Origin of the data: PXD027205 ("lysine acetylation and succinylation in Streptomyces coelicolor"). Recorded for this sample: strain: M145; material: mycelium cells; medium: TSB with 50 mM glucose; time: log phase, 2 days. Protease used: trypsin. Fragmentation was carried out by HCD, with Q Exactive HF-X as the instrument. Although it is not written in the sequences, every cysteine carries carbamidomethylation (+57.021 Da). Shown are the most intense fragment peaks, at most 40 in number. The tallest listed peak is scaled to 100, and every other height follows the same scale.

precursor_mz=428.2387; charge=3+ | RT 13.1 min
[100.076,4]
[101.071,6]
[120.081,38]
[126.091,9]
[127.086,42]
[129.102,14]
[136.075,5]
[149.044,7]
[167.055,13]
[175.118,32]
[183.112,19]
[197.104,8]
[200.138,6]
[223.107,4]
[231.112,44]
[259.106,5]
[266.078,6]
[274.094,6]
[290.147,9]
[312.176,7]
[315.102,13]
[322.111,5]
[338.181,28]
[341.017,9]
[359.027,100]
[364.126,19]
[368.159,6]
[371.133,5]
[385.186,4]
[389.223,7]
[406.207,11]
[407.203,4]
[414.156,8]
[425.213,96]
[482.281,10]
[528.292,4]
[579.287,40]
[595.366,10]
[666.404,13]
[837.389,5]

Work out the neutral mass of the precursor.
Neutral mass: 1281.694 Da; formula: (m/z − 1.00728) × 3.

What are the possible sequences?
QVGGFQALK[Acetyl]HR
Conf.: 0.99

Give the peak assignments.
120.081	F immonium
175.118	y1
666.404	y5
482.281	y3
595.366	y4
126.091	K(ac)-NH3 immonium
312.176	y2
389.223	y6-NH3(2+)
200.138	a2
101.071	a1
528.292	y9(2+)

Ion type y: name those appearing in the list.
y1, y2, y3, y4, y5 and y9.

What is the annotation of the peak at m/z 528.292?
The signal at m/z 528.292 corresponds to y9(2+), namely the last 9 residues (GGFQALKHR), charge 2+.

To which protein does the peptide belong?
Acyl-CoA dehydrogenase (SCO1197, Q9RJX3), residues 254 to 264.

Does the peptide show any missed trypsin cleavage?
None.